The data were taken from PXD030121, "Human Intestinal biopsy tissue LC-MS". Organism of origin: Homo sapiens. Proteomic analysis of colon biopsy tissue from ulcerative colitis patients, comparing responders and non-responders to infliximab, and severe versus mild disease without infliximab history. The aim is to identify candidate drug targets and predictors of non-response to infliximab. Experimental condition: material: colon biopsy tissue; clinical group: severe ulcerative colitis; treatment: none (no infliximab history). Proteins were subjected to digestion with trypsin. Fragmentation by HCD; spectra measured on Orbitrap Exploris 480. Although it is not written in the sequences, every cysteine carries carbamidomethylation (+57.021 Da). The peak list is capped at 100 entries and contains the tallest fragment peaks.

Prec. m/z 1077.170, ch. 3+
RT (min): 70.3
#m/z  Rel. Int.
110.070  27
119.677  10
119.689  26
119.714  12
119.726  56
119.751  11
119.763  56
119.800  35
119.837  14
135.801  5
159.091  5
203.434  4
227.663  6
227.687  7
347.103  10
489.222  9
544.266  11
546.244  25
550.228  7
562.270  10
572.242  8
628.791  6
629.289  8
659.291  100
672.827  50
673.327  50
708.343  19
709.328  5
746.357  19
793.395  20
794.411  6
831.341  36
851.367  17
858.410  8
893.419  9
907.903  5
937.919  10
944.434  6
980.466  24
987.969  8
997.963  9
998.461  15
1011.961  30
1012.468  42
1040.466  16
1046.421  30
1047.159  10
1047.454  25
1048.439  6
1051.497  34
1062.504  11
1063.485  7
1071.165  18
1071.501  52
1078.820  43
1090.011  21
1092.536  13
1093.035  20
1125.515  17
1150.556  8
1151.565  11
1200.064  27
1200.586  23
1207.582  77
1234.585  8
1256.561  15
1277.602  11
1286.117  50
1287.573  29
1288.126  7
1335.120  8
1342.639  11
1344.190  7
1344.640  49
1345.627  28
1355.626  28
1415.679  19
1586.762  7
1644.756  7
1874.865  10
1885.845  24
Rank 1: RGGICN(+0.98)GDGGTPLVCEGLAHGVASFSLGPCGR (prob. 0.99)
Modifications: deamidation on N6
Cleavages seen: 19 of 31
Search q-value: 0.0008
Protein match: Azurocidin (AZU1, P20160)
Organism: Homo sapiens
Stretches of unproven order: R1-C5, G7-D8, G9-T11, C15-E16, S26-L27, P29-R32
Peak assignments:
imm H	110.070
int(CEG)	347.103
y4	489.222
b5	544.266
y5	546.244
b12++	572.242
b13++	628.791
b13++ isotope	629.289
b6	659.291
y13++	672.827
y13++ isotope	673.327
y14++	708.343
y7	746.357
y16++	793.395
b8	831.341
b17++	851.367
y8	893.419
b18++	907.903
y18++	937.919
y9	980.466
b20++	1011.961
b20++ isotope	1012.468
b21++	1040.466
b11	1046.421
y10	1051.497
parent-H2O+++	1071.165
parent-NH3+++	1071.501
b22++	1090.011
y21++	1092.536
y21++ isotope	1093.035
b23++	1125.515
y11	1150.556
y11 isotope	1151.565
y24++	1200.064
y12	1207.582
b13	1256.561
y26++	1286.117
y27-NH3++	1335.120
b27++	1342.639
y13	1344.640
b14	1355.626
y14	1415.679
y18	1874.865
b19	1885.845